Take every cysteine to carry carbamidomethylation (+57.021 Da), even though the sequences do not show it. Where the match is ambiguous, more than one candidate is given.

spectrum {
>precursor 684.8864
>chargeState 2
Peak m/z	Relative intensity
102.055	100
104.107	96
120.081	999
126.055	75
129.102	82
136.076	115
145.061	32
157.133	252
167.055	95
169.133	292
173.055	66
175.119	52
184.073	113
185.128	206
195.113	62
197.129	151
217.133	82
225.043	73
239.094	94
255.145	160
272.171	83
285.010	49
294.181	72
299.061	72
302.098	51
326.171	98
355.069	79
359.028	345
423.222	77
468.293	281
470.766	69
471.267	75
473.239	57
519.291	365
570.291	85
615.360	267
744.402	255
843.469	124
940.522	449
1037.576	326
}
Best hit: ALFPPVEFPVPR
Match confidence: 99%
Formula: C68H101N15O15
Calculated mass: 1367.7602 Da
Observed mass: 1367.758 Da
Termini: one end was not made by the enzyme
Fragment ions: Imm-F 120.081, y8 940.522, y9²⁺ 519.291, y9 1037.576, int. PV-CO 169.133, y4 468.293, y5 615.360, y6 744.402, a2 157.133, b2 185.128, y2-NH3 255.145, int. PV 197.129, y7 843.469, Imm-E 102.055, int. PVE 326.171, int. PPVEF 570.291, y2 272.171, int. PPVE 423.222, y8²⁺ 13C 471.267, int. PPV 294.181, y8²⁺ 470.766, int. PP 195.113, int. PVEF 473.239, y1 175.119

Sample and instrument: Biological source: Rattus norvegicus. Experimental condition: method: nanoLC-MS/MS, data-dependent acquisition, label-free. Proteolytic enzyme: trypsin.